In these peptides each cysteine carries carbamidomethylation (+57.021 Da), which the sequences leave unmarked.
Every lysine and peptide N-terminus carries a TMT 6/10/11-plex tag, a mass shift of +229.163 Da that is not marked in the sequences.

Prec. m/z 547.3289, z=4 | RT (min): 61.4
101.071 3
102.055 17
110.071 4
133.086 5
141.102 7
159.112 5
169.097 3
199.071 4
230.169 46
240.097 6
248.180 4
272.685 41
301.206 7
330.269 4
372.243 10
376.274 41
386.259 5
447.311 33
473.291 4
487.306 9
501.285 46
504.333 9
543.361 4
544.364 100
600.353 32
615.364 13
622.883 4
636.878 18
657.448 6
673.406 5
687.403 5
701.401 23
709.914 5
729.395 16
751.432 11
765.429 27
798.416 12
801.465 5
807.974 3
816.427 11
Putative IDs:
#1 AAEVESVKEQLPAK (0.99)
Mods: only the fixed ones; Precursor error: -2.8 ppm; Bonds covered: 12 of 13; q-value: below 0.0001; From protein: Microtubule-associated protein 4 (Map4, P27546); Species: Mus musculus
Peak annotations: imm Q = 101.071, imm E = 102.055, internal PA-CO = 141.102, internal PA = 169.097, intact tag = 230.169, y3++ = 272.685, b1 = 301.206, b2 = 372.243, y1 = 376.274, y2 = 447.311, a3 = 473.291, internal KE = 487.306, b3 = 501.285, y3 = 544.364, b4 = 600.353, internal KEQ = 615.364, b8++ = 636.878, y4 = 657.448, internal ESVK = 673.406, b9++ = 701.401, b5 = 729.395, b10++ = 765.429, b6-H2O = 798.416, b6 = 816.427

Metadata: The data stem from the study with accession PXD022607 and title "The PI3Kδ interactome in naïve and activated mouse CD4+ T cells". The material is from Mus musculus. The sample: material: CD4+ T cell blasts; extract: streptavidin affinity purification; mixed: p110δ-AviTag vs control pull-down, unstimulated vs TCR-stimulated. Protease: trypsin. Instrument used: Q Exactive Plus. Fragmentation used: HCD.